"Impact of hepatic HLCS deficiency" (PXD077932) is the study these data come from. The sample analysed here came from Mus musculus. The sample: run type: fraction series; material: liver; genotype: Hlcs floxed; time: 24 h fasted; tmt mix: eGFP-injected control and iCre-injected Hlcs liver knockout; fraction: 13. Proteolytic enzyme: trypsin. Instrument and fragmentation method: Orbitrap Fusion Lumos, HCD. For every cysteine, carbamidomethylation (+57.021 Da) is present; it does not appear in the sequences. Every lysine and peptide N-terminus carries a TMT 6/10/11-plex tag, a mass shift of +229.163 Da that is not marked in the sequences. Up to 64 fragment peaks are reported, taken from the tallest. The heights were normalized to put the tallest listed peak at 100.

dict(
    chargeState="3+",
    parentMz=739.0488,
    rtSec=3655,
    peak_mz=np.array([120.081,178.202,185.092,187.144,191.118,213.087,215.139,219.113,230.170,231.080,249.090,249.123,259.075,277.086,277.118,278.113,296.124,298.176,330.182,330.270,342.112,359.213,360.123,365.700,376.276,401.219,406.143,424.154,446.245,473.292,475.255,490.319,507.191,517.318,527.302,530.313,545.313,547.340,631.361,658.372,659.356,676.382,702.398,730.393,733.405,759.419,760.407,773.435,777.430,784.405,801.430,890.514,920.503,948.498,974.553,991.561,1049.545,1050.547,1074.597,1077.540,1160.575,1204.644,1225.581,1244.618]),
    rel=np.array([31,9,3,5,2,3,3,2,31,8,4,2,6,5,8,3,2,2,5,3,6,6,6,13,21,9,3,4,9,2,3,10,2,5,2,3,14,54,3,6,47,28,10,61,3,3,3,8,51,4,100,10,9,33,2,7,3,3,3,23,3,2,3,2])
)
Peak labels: {"b6": 801.430, "b5": 730.393, "y3": 547.340, "y5": 777.430, "b4": 659.356, "b7": 948.498, "imm(F)": 120.081, "cleaved tag": 230.170, "y4": 676.382, "b8": 1077.540, "y1": 376.276, "b3": 545.313, "y2": 490.319, "y6": 890.514, "a5": 702.398, "b2": 446.245, "a7": 920.503, "a6": 773.435, "M(ox)T-H2O internal": 231.080, "FE internal": 277.118, "y7": 991.561, "y4-H2O": 658.372, "b1": 359.213, "EM(ox)-H2O internal": 259.075, "y4-NH3++": 330.182, "a3": 517.318, "TL-CO internal": 187.144, "EM(ox) internal": 277.086, "FEM(ox) internal": 424.154, "b6-NH3": 784.405, "M(ox)T internal": 249.090, "a8 isotope": 1050.547, "a4": 631.361, "y8-CH4SO": 1074.597, "a8": 1049.545, "b9-CH4SO": 1160.575, "y5-H2O": 759.419, "TL internal": 215.139, "FEM(ox)-H2O internal": 406.143, "y3-NH3": 530.313, "y5-NH3": 760.407, "AF internal": 219.113, "b3-H2O": 527.302, "AF-CO internal": 191.118, "FE-CO internal": 249.123, "y2-NH3": 473.292}
Candidates:
  ESVNAAFEM(ox)TLTEGNK (99%)
Molecular formula: C89[13C]8H157N21[15N]2O33S | Mass error: +0.1 ppm | Explained intensity: 90% | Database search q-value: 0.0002 | Protein: Enoyl-CoA hydratase, mitochondrial (Echs1, Q8BH95) | Position in protein: 242-257 | Species: Mus musculus | Observed mass: 2214.125 Da